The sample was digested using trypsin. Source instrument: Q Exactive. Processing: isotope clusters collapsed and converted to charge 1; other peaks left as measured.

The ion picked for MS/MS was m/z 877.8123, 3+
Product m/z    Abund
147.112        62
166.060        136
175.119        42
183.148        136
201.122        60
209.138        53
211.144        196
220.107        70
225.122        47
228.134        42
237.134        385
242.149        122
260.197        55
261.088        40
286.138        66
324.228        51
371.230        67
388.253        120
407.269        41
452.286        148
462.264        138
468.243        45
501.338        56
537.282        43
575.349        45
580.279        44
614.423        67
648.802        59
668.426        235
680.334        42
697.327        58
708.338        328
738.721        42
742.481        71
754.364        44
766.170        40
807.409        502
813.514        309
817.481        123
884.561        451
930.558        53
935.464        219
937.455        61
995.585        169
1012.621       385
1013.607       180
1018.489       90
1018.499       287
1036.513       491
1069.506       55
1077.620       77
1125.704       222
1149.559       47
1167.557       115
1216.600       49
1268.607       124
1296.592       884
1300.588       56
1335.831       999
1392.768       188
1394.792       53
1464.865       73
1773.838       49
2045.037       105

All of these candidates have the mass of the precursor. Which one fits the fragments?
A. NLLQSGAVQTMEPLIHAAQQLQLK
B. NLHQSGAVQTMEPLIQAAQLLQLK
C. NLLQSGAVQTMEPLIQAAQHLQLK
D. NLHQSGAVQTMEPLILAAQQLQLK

Option B: NLHQSGAVQTMEPLIQAAQLLQLK.

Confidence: near certain
Marked peaks:
  147.112 y1
  183.148 internal PL-CO
  211.144 internal PL
  228.134 b2
  242.149 internal IQ
  260.197 y2
  261.088 internal ME
  324.228 internal PLI
  371.230 y3-NH3
  388.253 y3
  407.269 y7 2+
  452.286 internal PLIQ
  468.243 b9 2+
  501.338 y4
  580.279 b5
  614.423 y5
  648.802 b12 2+
  668.426 y12 2+
  697.327 b13 2+
  708.338 b7
  742.481 y6
  807.409 b8
  813.514 y7
  884.561 y8
  935.464 b9
  995.585 y9-NH3
  1012.621 y9
  1018.499 b10-H2O
  1036.513 b10
  1125.704 y10
  1149.559 b11-H2O
  1167.557 b11
  1268.607 a12
  1296.592 b12
  1335.831 y12
  1464.865 y13